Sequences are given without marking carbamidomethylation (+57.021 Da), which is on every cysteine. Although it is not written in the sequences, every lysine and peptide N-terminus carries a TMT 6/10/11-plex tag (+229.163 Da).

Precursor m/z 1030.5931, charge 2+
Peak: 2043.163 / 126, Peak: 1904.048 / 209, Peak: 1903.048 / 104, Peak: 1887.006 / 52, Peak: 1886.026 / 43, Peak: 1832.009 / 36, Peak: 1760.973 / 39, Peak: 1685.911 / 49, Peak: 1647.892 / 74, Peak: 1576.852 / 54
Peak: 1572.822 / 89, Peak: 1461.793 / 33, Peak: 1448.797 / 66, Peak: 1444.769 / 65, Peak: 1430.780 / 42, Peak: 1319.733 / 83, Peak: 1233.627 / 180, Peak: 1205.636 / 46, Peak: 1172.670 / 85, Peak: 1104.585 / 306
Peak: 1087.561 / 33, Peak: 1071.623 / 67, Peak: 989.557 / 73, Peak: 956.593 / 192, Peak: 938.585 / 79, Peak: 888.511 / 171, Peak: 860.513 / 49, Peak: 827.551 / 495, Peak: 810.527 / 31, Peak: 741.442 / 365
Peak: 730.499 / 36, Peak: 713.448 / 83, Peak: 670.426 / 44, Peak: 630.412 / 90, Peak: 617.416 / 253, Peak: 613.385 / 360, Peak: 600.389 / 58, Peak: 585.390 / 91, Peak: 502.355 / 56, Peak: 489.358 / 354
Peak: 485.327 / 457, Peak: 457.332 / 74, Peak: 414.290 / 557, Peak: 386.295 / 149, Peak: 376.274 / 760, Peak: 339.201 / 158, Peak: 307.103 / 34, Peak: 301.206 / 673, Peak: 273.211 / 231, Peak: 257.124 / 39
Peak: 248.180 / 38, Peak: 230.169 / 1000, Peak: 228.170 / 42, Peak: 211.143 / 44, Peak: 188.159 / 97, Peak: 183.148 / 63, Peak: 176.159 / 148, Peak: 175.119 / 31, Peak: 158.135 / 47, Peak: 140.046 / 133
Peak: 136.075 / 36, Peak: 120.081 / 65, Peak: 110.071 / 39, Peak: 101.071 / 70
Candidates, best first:
- ALAQQFTDEPLQIK (prob. 0.99)
Mods: only the fixed ones | Formula: C88[13C]8H156N20[15N]2O27 | Calculated mass: 2059.1719 Da | Precursor error: -0.1 ppm | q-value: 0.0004 | Protein: Transcription elongation factor SPT5 (NEMVEDRAFT_v1g101069, A7S1M2) | Location: 169-182 | Measured neutral mass: 2059.172 Da | Order not fixed by the main ion series: none
Annotated peaks: 101.071 immonium Q | 120.081 immonium F | 183.148 int(PL-CO) | 211.143 int(PL) | 230.169 intact tag | 257.124 int(QQ) | 273.211 a1 | 301.206 b1 | 339.201 int(PLQ) | 376.274 y1 | 386.295 a2 | 414.290 b2 | 457.332 a3 | 485.327 b3 | 489.358 y2 | 585.390 a4 | 600.389 y3-NH3 | 613.385 b4 | 617.416 y3 | 713.448 a5 | 730.499 y4 | 741.442 b5 | 810.527 y5-NH3 | 827.551 y5 | 860.513 a6 | 888.511 b6 | 938.585 y6-H2O | 956.593 y6 | 989.557 b7 | 1071.623 y7 | 1087.561 b8-NH3 | 1104.585 b8 | 1172.670 y8 | 1205.636 a9 | 1233.627 b9 | 1319.733 y9 | 1430.780 y10-NH3

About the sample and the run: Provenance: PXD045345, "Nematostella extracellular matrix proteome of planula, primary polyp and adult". Species: Nematostella vectensis. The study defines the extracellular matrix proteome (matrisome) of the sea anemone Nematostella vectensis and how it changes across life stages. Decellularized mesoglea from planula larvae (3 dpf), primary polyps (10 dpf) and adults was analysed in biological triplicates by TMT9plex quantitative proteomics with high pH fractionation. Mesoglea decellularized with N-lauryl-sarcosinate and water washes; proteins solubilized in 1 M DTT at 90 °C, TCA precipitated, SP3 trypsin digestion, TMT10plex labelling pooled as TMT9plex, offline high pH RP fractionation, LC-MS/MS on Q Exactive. Recorded for this sample: material: decellularized mesoglea (extracellular matrix). Digestion of the proteins employed trypsin. Data acquired on Q Exactive.